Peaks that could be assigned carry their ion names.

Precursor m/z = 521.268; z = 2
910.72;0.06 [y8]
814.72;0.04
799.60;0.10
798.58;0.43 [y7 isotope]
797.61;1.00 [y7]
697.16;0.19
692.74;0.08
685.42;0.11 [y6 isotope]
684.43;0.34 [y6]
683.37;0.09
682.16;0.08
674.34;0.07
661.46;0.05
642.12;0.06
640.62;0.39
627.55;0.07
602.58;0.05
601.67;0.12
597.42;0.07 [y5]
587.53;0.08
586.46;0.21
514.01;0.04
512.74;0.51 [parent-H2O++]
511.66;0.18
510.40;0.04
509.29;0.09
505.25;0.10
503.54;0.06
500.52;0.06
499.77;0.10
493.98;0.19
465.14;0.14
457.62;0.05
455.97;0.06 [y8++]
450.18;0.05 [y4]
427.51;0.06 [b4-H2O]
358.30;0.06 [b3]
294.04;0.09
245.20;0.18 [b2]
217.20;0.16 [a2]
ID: MIISFDSTK [secure, 99%]
Modified residues: none
Formula: C46H76N10O15S
Neutral mass: 1040.521 Da

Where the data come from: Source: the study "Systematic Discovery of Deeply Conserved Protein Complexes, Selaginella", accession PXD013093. The material is from Selaginella moellendorffii. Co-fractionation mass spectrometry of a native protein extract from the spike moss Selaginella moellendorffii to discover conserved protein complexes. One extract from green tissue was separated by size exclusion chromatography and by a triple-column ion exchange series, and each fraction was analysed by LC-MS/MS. Sample conditions: run type: fraction series; material: green tissue; extract: native protein extract, size exclusion chromatography; fraction: SEC fraction 20. Digestion enzyme: trypsin. What were the spectra measured on? Orbitrap Fusion Lumos. The fragment scans are low resolution (about ±0.5 m/z).